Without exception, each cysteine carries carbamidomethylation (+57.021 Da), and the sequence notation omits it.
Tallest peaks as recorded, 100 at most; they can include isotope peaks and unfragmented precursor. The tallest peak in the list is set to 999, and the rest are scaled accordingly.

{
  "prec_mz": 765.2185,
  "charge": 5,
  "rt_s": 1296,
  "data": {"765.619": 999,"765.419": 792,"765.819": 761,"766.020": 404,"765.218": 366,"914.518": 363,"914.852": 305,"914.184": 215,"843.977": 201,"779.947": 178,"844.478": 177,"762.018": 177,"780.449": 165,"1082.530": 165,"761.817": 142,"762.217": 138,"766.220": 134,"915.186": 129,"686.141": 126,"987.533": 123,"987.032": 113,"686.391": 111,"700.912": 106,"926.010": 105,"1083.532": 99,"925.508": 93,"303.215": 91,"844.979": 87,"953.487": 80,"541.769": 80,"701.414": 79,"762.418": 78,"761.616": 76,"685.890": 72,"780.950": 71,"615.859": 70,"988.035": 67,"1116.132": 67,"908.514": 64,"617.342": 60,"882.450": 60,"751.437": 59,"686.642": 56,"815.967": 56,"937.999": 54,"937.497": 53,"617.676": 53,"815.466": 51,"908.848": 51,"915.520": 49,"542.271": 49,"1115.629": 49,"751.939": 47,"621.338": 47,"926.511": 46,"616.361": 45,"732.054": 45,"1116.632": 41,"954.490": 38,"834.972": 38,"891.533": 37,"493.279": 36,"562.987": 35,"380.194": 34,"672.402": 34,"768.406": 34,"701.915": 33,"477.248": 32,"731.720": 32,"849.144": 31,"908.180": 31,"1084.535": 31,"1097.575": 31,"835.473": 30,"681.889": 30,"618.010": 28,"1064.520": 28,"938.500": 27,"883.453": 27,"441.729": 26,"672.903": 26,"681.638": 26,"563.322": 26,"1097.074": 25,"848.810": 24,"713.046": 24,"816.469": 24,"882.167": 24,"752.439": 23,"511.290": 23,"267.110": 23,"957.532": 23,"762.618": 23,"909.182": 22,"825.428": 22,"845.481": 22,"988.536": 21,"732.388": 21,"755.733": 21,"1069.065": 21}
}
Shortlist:
#1 EHLIQFGGAEPVEGKPIAVYGAGTGLGVAHLVHVDKR | 98%
Modifications: none | Chemical formula: C173H273N49O49 | Calculated monoisotopic mass: 3821.0377 Da | Intensity explained: 86% | Backbone bonds with an ion: 21 of 36 | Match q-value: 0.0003 | From protein: Glucokinase (glk, P0A6V9)
Peak assignments: 303.215 (y2), 615.859 (y11++), 672.402 (y12++), 700.912 (y13++), 751.437 (y14++), 779.947 (y15++), 815.466 (y16++), 843.977 (y17++), 562.987 (y17+++), 925.508 (y18++), 617.342 (y18+++), 1115.629 (y22++), 848.810 (y25+++), 914.184 (y27+++), 267.110 (b2), 380.194 (b3), 493.279 (b4), 621.338 (b5), 768.406 (b6), 825.428 (b7), 882.450 (b8), 441.729 (b8++), 953.487 (b9), 477.248 (b9++), 1082.530 (b10), 541.769 (b10++), 937.497 (b18++), 987.032 (b19++), 1097.074 (b21++), 731.720 (b21+++), 834.972 (y17-H2O++), 1064.520 (b10-H2O), 761.616 (prec-H2O^5), 761.817 (prec-NH3^5), 765.218 (prec^5), 511.290 (int PVEGK), 542.271 (b10++ iso1), 563.322 (y17+++ iso1), 616.361 (y11++ iso1), 617.676 (y18+++ iso1), 618.010 (y18+++ iso2), 672.903 (y12++ iso1), 701.414 (y13++ iso1), 701.915 (y13++ iso2), 732.054 (b21+++ iso1), 732.388 (b21+++ iso2), 751.939 (y14++ iso1), 752.439 (y14++ iso2), 762.018 (prec-NH3^5 iso1), 762.217 (prec-NH3^5 iso2), 762.418 (prec-NH3^5 iso3), 765.419 (prec^5 iso1), 765.619 (prec^5 iso2), 765.819 (prec^5 iso3), 780.449 (y15++ iso1), 780.950 (y15++ iso2), 815.967 (y16++ iso1), 816.469 (y16++ iso2), 835.473 (y17-H2O++ iso1), 844.478 (y17++ iso1), 844.979 (y17++ iso2), 845.481 (y17++ iso3), 849.144 (y25+++ iso1), 883.453 (b8 iso1), 914.518 (y27+++ iso1), 914.852 (y27+++ iso2), 915.186 (y27+++ iso3), 926.010 (y18++ iso1), 926.511 (y18++ iso2), 937.999 (b18++ iso1), 938.500 (b18++ iso2), 954.490 (b9 iso1), 987.533 (b19++ iso1), 988.035 (b19++ iso2), 988.536 (b19++ iso3), 1083.532 (b10 iso1), 1084.535 (b10 iso2), 1097.575 (b21++ iso1), 1116.132 (y22++ iso1), 1116.632 (y22++ iso2)

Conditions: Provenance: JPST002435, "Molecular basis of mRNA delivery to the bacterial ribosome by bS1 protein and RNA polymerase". Species sampled: Escherichia coli. The sample: fraction: peptide SEC fraction 5. Protein digestion was performed with trypsin. How were the spectra acquired? On Orbitrap Fusion Lumos, using HCD.